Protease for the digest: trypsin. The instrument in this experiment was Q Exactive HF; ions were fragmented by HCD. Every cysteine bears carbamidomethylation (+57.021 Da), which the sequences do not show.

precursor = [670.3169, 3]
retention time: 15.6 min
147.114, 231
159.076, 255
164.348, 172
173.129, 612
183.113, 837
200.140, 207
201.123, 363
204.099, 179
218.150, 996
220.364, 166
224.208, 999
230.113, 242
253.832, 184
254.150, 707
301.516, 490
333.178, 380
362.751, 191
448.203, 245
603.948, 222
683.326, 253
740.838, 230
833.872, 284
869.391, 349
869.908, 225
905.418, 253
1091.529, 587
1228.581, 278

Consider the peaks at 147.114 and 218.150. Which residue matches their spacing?
Observed 71.036, residue mass 71.037, matched to alanine (A).

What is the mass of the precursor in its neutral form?
Computed: 2007.929 Da. Method: (m/z − 1.00728) × 3.

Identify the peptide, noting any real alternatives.
1) LSAAADDHHGASATGAKDDAK, probability 0.99

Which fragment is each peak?
147.114 y1, 159.076 int SA, 173.129 a2, 183.113 b2-H2O, 200.140 y2-H2O, 201.123 b2, 218.150 y2, 230.113 int SAA, 254.150 b3-H2O, 333.178 y3, 448.203 y4, 683.326 y14(2+), 740.838 y15(2+), 833.872 y17(2+), 869.391 y18(2+), 1091.529 y12, 1228.581 y13